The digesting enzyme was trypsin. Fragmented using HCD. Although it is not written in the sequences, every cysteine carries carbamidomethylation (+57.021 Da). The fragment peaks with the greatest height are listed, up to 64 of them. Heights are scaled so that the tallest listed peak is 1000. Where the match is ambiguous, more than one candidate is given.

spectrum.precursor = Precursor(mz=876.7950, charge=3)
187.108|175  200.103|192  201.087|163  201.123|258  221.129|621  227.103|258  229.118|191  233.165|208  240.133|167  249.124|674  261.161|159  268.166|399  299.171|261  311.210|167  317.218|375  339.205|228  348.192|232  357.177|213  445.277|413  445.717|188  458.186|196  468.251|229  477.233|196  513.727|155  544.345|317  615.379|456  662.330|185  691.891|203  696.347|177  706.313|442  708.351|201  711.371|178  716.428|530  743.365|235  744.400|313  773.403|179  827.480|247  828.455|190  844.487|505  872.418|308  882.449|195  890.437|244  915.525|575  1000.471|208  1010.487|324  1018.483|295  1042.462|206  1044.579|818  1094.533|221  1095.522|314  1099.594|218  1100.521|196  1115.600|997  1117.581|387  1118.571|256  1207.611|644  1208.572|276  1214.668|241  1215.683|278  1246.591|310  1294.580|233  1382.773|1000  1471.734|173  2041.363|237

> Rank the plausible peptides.
1) TFVENDLAQVEPAVAEAQTAVQGIK: 0.99

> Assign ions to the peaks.
m/z 1382.773: y14
m/z 1115.600: y11
m/z 1044.579: y10
m/z 249.124: b2
m/z 221.129: a2
m/z 915.525: y9
m/z 716.428: y7
m/z 844.487: y8
m/z 615.379: y6
m/z 706.313: b6
m/z 445.277: y4
m/z 268.166: internal-PAV
m/z 317.218: y3
m/z 544.345: y5
m/z 1246.591: b11
m/z 872.418: b8-H2O
m/z 1018.483: b9
m/z 299.171: internal-AQV
m/z 201.123: internal-VE-CO
m/z 227.103: internal-EP
m/z 890.437: b8
m/z 1214.668: y12
m/z 348.192: b3
m/z 339.205: internal-PAVA
m/z 357.177: internal-QVE
m/z 1000.471: b9-H2O
m/z 691.891: y14^2+
m/z 458.186: internal-VEND
m/z 477.233: b4
m/z 1100.521: b10-NH3
m/z 200.103: internal-AQ
m/z 229.118: internal-VE
m/z 201.087: internal-AE

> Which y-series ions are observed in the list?
y3, y4, y5, y6, y7, y8, y9, y10, y11, y12 and y14.

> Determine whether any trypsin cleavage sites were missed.
There are none.

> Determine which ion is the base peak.
You are looking at y14 at m/z 1382.773, which corresponds to the last 14 residues (PAVAEAQTAVQGIK), charge 1+.

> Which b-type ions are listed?
b2, b3, b4, b6, b8, b9 and b11.